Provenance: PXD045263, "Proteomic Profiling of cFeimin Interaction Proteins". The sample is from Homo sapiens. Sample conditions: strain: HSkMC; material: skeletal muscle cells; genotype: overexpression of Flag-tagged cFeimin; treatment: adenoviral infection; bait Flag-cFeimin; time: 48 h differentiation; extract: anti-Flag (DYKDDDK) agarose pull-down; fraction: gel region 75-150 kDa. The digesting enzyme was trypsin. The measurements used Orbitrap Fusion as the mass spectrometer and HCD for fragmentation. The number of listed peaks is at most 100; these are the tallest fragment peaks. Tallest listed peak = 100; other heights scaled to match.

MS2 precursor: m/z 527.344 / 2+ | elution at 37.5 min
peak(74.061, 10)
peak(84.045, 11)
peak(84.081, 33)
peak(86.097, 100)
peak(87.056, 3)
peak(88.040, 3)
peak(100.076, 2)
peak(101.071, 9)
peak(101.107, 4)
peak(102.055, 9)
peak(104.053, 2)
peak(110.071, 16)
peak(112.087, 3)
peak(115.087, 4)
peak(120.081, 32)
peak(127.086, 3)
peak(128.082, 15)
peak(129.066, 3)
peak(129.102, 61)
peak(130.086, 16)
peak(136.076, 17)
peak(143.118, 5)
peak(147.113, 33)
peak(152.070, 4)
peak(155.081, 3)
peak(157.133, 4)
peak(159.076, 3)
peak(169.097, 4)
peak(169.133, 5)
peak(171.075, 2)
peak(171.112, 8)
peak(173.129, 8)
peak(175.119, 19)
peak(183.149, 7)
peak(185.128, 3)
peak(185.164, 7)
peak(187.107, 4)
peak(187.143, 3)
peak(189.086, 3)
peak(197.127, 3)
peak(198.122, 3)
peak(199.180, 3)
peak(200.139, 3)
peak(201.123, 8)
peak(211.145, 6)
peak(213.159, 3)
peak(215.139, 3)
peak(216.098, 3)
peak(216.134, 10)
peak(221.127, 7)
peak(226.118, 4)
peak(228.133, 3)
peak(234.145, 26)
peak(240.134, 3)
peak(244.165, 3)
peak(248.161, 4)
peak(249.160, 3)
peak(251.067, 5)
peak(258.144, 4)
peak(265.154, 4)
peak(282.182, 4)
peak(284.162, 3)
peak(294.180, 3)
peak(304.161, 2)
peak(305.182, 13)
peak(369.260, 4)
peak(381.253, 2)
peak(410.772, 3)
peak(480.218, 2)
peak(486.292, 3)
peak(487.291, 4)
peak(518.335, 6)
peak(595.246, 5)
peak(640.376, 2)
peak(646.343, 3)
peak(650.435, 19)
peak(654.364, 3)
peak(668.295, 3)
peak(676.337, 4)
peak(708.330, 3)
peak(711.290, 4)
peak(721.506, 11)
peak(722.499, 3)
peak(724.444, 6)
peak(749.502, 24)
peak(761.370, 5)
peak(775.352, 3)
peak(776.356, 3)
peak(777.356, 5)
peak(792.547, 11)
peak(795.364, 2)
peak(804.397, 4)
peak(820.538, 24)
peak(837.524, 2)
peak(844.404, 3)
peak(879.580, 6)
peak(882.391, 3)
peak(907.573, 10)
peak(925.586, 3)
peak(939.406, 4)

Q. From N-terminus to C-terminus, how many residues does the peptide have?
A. The peptide is 10 residues long.

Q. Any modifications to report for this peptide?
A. Modifications to report: none.

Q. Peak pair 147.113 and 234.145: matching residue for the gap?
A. Here the gap is 87.032, a match for serine (S) with its residue mass of 87.032.

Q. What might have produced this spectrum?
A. VLRLPAVASK (confidence 99%)

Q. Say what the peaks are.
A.
84.081 imm. K-NH3
86.097 imm. L/I
101.107 imm. K
112.087 imm. R-NH3
129.102 y1-H2O
130.086 y1-NH3
147.113 y1
185.164 a2
213.159 b2
216.134 y2-H2O
234.145 y2
240.134 int(VAS-H2O)
258.144 int(VAS)
282.182 int(LPA)
305.182 y3
369.260 b3
410.772 b8++
518.335 p-H2O++
650.435 b6
721.506 a7
749.502 b7
792.547 a8
820.538 b8
879.580 a9
907.573 b9

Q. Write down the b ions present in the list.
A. b2, b3, b6, b7, b8 and b9.

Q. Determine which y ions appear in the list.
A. y1, y2 and y3.

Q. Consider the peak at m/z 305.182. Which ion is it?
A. m/z 305.182, ion y3, the last 3 residues (ASK), charge 1+.